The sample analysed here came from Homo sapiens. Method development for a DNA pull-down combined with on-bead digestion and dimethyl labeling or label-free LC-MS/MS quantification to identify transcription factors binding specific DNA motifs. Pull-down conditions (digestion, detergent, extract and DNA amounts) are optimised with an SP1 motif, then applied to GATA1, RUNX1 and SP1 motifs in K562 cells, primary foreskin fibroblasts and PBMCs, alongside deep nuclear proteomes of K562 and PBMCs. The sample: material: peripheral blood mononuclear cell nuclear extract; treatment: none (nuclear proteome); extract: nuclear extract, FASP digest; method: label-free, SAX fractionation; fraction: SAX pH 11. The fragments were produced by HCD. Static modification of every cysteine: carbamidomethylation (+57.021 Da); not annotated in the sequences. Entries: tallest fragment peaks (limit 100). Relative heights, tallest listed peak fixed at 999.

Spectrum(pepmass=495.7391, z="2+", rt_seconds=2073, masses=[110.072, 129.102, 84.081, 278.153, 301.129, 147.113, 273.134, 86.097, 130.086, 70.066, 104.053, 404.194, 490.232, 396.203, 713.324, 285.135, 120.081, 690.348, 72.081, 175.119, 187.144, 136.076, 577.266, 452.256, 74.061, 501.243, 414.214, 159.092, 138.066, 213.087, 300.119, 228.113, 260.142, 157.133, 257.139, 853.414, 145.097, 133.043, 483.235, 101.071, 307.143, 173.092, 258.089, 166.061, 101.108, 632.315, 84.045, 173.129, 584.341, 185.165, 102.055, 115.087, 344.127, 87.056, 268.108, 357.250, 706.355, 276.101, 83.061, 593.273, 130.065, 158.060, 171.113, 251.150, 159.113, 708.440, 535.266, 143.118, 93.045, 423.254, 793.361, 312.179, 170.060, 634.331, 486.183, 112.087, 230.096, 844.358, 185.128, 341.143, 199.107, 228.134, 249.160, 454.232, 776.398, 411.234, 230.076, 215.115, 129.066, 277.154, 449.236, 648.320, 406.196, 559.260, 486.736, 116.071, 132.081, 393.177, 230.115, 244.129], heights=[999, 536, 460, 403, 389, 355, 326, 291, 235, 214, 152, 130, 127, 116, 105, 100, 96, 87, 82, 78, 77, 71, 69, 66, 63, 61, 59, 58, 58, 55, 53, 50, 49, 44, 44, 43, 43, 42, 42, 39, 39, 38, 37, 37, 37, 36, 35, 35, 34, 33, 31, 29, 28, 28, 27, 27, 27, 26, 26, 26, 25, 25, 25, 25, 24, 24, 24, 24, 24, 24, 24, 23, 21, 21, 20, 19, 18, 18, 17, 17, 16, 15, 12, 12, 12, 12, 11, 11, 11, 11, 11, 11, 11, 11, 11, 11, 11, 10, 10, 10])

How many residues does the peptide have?
The peptide has 8 residues.

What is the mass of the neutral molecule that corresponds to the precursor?
Multiplying (m/z − 1.00728) by 2 gives a neutral mass of 989.464 Da.

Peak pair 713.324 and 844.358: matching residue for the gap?
The residue mass of methionine (M) is 131.040, which matches the gap of 131.034.

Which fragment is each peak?
147.113,y1 +K
278.153,y2 +M
393.177,y3 +D
490.232,y4 +P
577.266,y5 +S
690.348,y6 +I
853.414,y7 +Y
301.129,b2 +HY
414.214,b3 +I
501.243,b4 +S
713.324,b6 +PD
844.358,b7 +M
129.102,y1-H2O
130.086,y1-NH3
260.142,y2-H2O
559.260,y5-H2O
396.203,b3-H2O
483.235,b4-H2O
273.134,a2
486.736,precursor-H2O²⁺
213.087,PD internal
249.160,YI-CO internal
277.154,YI internal
300.119,SPD internal
344.127,PDM internal
70.066,immonium P
84.081,immonium K-NH3
86.097,immonium L/I
101.108,immonium K
104.053,immonium M
110.072,immonium H
136.076,immonium Y

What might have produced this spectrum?
HYISPDMK (confident)

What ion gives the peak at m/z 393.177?
Peak m/z 393.177 -> y3: the last 3 residues (DMK), charge 1+.

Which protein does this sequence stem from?
E3 SUMO-protein ligase RanBP2 (RANBP2, P49792), residues 1246 to 1253.